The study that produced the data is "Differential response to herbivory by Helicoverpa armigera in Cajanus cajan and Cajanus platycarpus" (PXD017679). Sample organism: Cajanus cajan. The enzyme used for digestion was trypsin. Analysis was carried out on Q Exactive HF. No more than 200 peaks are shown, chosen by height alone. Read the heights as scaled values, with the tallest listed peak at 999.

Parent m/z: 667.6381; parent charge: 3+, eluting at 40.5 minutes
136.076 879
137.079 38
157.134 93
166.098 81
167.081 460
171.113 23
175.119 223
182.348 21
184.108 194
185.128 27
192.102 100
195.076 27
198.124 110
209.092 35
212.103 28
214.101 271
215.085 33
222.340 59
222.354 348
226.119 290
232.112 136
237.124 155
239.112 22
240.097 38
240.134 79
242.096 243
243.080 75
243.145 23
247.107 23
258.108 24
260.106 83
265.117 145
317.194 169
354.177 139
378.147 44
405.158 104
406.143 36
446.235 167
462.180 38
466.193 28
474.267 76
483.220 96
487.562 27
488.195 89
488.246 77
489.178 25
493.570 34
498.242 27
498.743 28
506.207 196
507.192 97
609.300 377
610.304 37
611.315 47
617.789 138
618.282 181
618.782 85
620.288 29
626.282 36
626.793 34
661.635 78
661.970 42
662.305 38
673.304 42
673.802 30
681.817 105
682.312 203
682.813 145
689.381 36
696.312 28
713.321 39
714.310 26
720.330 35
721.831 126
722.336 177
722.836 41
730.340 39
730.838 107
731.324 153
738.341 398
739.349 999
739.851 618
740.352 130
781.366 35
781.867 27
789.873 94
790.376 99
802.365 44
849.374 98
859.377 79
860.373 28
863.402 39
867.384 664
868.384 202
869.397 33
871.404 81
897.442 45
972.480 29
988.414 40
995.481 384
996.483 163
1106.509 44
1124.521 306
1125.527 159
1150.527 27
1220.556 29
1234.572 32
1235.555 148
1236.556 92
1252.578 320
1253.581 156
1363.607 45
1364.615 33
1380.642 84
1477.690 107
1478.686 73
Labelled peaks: 175.119 y1; 317.194 y3; 446.235 y4; 609.300 y5; 738.341 y6; 867.384 y7; 995.481 y8; 498.242 y8++; 1124.521 y9; 1252.578 y10; 626.793 y10++; 1380.642 y11; 1477.690 y12; 739.349 y12++; 789.873 y13++; 871.404 y14++; 260.106 b2; 720.330 y6-H2O; 849.374 y7-H2O; 1106.509 y9-H2O; 1234.572 y10-H2O; 1235.555 y10-NH3; 617.789 y10-H2O++; 618.282 y10-NH3++; 1363.607 y11-NH3; 681.817 y11-H2O++; 682.312 y11-NH3++; 730.340 y12-H2O++; 730.838 y12-NH3++; 781.366 y13-NH3++; 242.096 b2-H2O; 243.080 b2-NH3; 405.158 b3-H2O; 406.143 b3-NH3; 506.207 b4-H2O; 507.192 b4-NH3; 731.324 b6-H2O; 859.377 b7-H2O; 988.414 b8-H2O; 232.112 a2; 661.635 parent-H2O+++; 198.124 internal PQ-CO; 226.119 internal PQ; 237.124 internal YT-CO; 240.097 internal QE-H2O; 247.107 internal YT-H2O; 258.108 internal QE; 265.117 internal YT; 354.177 internal PQQ; 483.220 internal PQQE; 611.315 internal PQQEK; 740.352 internal PQQEKE; 136.076 Imm-Y; 137.079 Imm-Y 13C; 498.743 y8++ 13C; 610.304 y5 13C; 618.782 y10-NH3++ 13C; 661.970 parent-H2O+++ 13C; 662.305 parent-H2O+++ 13C2; 682.813 y11-NH3++ 13C; 739.851 y12++ 13C; 781.867 y13-NH3++ 13C; 790.376 y13++ 13C; 860.373 b7-H2O 13C; 868.384 y7 13C; 996.483 y8 13C; 1125.527 y9 13C; 1236.556 y10-NH3 13C; 1253.581 y10 13C; 1364.615 y11-NH3 13C; 1478.686 y12 13C
What it could be:
* QMYTPQQEKEEYEAAR: 99%
Modifications: none; Elemental formula: C85H129N23O31S; Monoisotopic mass: 1999.8946 Da; Bonds covered: 13 of 15; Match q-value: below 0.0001; Taxon: Cajanus cajan; Residues the ladder does not order: Q1-M2